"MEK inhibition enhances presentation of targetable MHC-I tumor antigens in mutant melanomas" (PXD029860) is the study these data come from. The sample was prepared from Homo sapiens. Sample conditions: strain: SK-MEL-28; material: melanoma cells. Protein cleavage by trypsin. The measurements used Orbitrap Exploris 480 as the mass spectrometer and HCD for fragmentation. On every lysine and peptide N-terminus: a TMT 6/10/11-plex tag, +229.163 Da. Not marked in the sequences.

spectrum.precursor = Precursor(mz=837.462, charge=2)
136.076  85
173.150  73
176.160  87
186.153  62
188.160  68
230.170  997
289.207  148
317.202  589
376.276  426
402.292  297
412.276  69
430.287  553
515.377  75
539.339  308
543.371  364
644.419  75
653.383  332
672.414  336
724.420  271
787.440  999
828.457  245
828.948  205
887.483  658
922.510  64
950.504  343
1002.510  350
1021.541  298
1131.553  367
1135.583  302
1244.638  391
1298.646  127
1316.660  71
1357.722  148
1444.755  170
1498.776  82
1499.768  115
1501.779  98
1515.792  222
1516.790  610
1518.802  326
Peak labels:
| m/z | ion |
|---|---|
| 787.440 | b5 |
| 230.170 | tag ion |
| 887.483 | y5 |
| 317.202 | b1 |
| 430.287 | b2 |
| 376.276 | y1 |
| 1244.638 | y8 |
| 1131.553 | y7 |
| 543.371 | b3 |
| 1002.510 | y6 |
| 950.504 | b6 |
| 672.414 | b4 |
| 653.383 | y3 |
| 539.339 | y2 |
| 1135.583 | b8 |
| 1021.541 | b7 |
| 402.292 | a2 |
| 724.420 | y4 |
| 828.457 | prec-H2O 2+ |
| 828.948 | prec-NH3 2+ |
| 289.207 | a1 |
| 1357.722 | y9 |
| 1298.646 | b9 |
| 136.076 | Imm-Y |
| 515.377 | a3 |
| 644.419 | a4 |
| 412.276 | b2-H2O |
| 922.510 | a6 |
Best hit: SILEDYANYK (confidence 99%)
Modified residues: only the fixed ones | Molecular formula: C71[13C]8H122N14[15N]2O23 | Calculated monoisotopic mass: 1672.9078 Da | Matched intensity: 83% | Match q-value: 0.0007 | Cleavage: one end was not made by the enzyme | Residues the ladder does not order: none